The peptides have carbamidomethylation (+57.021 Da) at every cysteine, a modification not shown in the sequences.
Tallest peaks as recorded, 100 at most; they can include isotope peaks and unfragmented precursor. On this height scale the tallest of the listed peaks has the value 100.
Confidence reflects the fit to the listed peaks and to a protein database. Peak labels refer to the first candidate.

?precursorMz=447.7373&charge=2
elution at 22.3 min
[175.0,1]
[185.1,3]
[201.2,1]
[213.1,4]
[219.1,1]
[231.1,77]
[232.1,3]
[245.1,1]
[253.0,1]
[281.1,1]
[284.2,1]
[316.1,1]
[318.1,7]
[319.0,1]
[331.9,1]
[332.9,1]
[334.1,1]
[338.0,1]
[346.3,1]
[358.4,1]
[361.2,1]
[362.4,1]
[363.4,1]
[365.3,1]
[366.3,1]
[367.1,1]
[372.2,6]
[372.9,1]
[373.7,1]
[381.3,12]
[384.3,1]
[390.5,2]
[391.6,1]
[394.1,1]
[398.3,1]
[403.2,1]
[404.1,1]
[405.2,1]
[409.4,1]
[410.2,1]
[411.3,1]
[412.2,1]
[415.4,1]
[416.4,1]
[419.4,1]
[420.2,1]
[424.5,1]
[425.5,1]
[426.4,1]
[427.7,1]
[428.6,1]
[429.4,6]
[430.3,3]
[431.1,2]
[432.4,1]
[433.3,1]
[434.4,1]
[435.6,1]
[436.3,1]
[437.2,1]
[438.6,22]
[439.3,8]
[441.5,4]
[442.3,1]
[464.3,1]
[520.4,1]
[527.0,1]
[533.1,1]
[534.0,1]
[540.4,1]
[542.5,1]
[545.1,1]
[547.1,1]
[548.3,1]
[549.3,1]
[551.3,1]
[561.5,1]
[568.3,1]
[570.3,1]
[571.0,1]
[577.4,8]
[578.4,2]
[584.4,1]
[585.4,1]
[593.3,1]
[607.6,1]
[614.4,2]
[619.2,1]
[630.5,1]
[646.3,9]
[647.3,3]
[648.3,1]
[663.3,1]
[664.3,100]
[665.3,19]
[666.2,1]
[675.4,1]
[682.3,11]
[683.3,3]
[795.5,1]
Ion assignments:
231.1 → y2
318.1 → y3
682.3 → y6
577.4 → b5
664.3 → b6
381.3 → b7++
646.3 → b6-H2O
185.1 → a2
438.6 → parent-H2O++
578.4 → b5 isotope
665.3 → b6 isotope
683.3 → y6 isotope
Ranking: {"VLNHLSPD": "near certain"}
Calculated mass: 893.4607 Da
Mass error: -0.7 ppm
Share of listed intensity explained: 72%
Bonds covered: 4 of 7
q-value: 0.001
Measured neutral mass: 893.460 Da
Residues the ladder does not order: V1-L2, N3-L5

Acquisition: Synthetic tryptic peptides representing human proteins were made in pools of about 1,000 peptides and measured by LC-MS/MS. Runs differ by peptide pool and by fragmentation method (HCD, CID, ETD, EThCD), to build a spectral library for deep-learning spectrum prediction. Fragmentation: CID; instrument: Orbitrap Fusion ETD. MS2 resolution: low (0.5 m/z tolerance). The peptides are synthetic standards.